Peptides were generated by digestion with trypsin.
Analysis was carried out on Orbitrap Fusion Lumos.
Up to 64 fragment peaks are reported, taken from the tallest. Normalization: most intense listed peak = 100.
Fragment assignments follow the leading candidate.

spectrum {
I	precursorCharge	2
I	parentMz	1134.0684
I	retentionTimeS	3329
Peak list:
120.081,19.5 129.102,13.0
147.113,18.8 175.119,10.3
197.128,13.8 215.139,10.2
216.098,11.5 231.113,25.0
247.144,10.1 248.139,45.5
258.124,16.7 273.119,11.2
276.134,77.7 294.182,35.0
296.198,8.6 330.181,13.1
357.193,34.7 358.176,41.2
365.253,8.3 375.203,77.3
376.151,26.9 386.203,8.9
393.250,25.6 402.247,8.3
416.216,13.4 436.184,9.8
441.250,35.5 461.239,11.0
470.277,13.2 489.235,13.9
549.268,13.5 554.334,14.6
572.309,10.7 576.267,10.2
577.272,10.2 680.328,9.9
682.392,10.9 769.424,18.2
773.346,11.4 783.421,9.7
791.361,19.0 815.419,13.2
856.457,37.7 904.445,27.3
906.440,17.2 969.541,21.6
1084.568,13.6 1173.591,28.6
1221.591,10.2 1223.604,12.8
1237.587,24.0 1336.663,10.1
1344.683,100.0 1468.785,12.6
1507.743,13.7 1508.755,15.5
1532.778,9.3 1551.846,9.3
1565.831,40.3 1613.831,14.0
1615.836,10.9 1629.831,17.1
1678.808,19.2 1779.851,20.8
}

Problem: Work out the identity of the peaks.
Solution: 147.11: y1 +K; 294.18: y2 +F; 441.25: y3 +F; 554.33: y4 +I; 682.39: y5 +Q; 769.42: y6 +S; 856.46: y7 +S; 969.54: y8 +I; 1084.57: y9 +D; 1344.68: y11 +PY; 1507.74: y12 +Y; 1678.81: y14 +GN; 1779.85: y15 +T; 276.13: b2 +QF; 375.20: b3 +V; 129.10: y1-H2O; 258.12: b2-H2O; 357.19: b3-H2O; 358.18: b3-NH3; 470.28: b4-H2O; 572.31: b5-NH3; 906.44: b8-NH3; 248.14: a2; 197.13: LT-H2O internal; 215.14: LT internal; 216.10: SQ internal; 247.14: FV internal; 273.12: TGN internal; 376.15: PYD internal; 386.20: LTGN internal; 416.22: ISSQ internal; 436.18: TGNY internal; 489.24: PYDI internal; 576.27: PYDIS internal; 120.08: imm F; 1508.76: y12 M+1

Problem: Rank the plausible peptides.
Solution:
1. QFVLTGNYPYDISSQIFFK (99%)

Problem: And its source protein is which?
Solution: Ribosomal RNA small subunit methyltransferase A (rsmA, A0A2D3LJB2), residues 99 to 117.

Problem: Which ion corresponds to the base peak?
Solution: Assignment for m/z 1344.683: y11, i.e. the last 11 residues (PYDISSQIFFK), charge 1+.

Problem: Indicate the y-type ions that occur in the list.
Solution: y1, y2, y3, y4, y5, y6, y7, y8, y9, y11, y12, y14 and y15.

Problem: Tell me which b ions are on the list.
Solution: b2 and b3.